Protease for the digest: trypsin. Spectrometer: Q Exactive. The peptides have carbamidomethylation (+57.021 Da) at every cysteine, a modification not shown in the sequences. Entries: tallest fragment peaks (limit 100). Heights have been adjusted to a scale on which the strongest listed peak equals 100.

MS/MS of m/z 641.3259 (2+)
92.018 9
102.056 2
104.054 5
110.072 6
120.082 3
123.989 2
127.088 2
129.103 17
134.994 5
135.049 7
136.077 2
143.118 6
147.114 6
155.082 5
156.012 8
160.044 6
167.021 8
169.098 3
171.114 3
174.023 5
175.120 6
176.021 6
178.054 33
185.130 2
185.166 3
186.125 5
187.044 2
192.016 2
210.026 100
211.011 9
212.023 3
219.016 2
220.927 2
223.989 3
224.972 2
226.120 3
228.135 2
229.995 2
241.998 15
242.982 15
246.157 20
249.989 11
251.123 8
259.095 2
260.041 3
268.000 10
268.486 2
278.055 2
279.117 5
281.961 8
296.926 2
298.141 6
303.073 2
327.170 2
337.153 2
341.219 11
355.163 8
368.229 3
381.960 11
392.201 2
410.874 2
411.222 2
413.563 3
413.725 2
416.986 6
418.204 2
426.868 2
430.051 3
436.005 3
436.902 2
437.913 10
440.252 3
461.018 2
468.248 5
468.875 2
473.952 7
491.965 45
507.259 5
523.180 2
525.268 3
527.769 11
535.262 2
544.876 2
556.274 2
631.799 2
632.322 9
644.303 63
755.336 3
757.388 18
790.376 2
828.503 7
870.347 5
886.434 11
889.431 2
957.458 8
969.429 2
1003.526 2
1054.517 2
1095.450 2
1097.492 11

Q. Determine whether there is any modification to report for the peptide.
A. No modifications to list.

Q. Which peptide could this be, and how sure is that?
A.
* GLGPAEIPEGDAR | 0.99

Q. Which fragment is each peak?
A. 102.056 [E immonium], 143.118 [a2], 171.114 [b2], 175.120 [y1], 226.120 [int. GPA], 228.135 [b3], 246.157 [y2], 298.141 [int. PAE], 355.163 [int. GPAE], 411.222 [int. PAEI], 418.204 [y4], 507.259 [b6-18], 525.268 [b6], 527.769 [y10^2], 556.274 [y11^2], 632.322 [precursor-18^2], 644.303 [y6], 757.388 [y7], 886.434 [y8], 957.458 [y9], 1054.517 [y10]

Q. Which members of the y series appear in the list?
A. y1, y2, y4, y6, y7, y8, y9, y10 and y11.

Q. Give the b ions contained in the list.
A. b2, b3 and b6.

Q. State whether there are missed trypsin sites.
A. None were missed.